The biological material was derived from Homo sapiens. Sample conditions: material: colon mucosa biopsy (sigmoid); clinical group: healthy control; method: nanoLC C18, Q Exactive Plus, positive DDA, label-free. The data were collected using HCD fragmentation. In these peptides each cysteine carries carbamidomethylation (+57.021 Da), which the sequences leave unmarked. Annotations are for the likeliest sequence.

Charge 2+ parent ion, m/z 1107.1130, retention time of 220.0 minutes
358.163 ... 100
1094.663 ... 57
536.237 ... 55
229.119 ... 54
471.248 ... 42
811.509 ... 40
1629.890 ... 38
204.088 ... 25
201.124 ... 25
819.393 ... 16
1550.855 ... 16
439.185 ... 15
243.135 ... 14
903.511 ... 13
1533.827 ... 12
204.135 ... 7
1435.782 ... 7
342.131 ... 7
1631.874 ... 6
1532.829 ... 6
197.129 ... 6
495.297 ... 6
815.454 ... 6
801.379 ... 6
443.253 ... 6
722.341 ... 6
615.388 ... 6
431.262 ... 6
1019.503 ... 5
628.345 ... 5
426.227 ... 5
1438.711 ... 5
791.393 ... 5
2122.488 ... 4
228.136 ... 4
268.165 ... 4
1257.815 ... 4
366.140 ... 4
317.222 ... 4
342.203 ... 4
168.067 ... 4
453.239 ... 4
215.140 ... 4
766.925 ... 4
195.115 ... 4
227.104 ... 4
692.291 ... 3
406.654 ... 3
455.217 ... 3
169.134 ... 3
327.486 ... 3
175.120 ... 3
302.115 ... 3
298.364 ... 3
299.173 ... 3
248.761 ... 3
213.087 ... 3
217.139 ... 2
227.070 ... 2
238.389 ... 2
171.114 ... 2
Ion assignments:
mz,ion
204.14,y2 +GK
317.22,y3 +I
431.26,y4 +N
615.39,y6 +AL
811.51,y8 +PV
1094.66,y11 +PSV
1435.78,y14 +PED
1532.83,y15 +P
766.93,y15^2
1629.89,y16 +P
815.45,y16^2
229.12,b2 +N(deam)L
358.16,b3 +E
471.25,b4 +I
453.24,b4-H2O
201.12,a2
443.25,a4
169.13,int VP-CO
171.11,int VA
195.12,int PP
197.13,int VP
213.09,int DP
215.14,int LE-CO
227.10,int PE
228.14,int LN
243.14,int LE
268.17,int PVA
299.17,int ALN
342.13,int PED
439.19,int PPED
495.30,int PVALN
536.24,int PPPED
Candidate: N(deam)LEILPPPEDPSVPVALNIGK (prob. 99%)
Modifications: deamidation on N1
Theoretical neutral mass: 2212.1991 Da
From protein: ATP-dependent RNA helicase A (DHX9, Q08211)
Protein's organism: Homo sapiens
Measured neutral mass: 2212.211 Da
Residues the ladder does not order: N1-L2, P8-D10, P11-V13, P14-V15, A16-L17, G20-K21